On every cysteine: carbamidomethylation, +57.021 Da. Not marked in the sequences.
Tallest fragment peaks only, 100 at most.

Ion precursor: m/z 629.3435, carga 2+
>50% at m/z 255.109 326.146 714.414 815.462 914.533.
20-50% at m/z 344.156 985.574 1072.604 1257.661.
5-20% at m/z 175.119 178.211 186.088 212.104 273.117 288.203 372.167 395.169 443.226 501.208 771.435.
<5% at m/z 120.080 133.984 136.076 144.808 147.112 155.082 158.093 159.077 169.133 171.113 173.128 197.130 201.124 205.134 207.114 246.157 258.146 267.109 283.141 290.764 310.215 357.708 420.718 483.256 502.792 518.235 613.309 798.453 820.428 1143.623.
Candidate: [Carbamyl]-AASAVTPTVELR
Probability correct: 0.85
Calculated monoisotopic mass: 1256.6725 Da; Mass error: -0.0 ppm; Explained intensity: 78%; Backbone bonds with an ion: 8 of 11; Protein match: Fatty acid-binding protein, muscle (LOC113493519, A0A7E5VGA5); Protein positions: 32-43; Taxon: Trichoplusia ni; Observed mass: 1256.672 Da; Residues whose order the peaks leave open: P7-E10
Marked peaks: a(2) = 158.093, int AS = 159.077, int AV = 171.113, int VT-CO = 173.128, y(1) = 175.119, b(2) = 186.088, int VT = 201.124, b(3)-H2O = 255.109, int SAV = 258.146, b(3) = 273.117, y(2) = 288.203, b(4)-H2O = 326.146, b(4) = 344.156, y(6)^2 = 357.708, b(5) = 443.226, y(6) = 714.414, y(7) = 815.462, y(8) = 914.533, y(9) = 985.574, y(10) = 1072.604, y(11) = 1143.623

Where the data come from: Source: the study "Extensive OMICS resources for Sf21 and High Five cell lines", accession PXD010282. Organisms in this study: Spodoptera frugiperda and Trichoplusia ni. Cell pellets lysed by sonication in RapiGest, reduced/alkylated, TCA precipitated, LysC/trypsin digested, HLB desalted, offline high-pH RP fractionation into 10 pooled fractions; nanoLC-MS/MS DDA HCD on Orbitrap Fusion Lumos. Recorded for this sample: strain: High Five; material: cells; extract: tryptic peptides, high pH reversed-phase prefractionated; method: MaxQuant Andromeda peak list, HCD FTMS. enzyme=trypsin. The software merged each recognised isotope cluster into one peak at charge 1.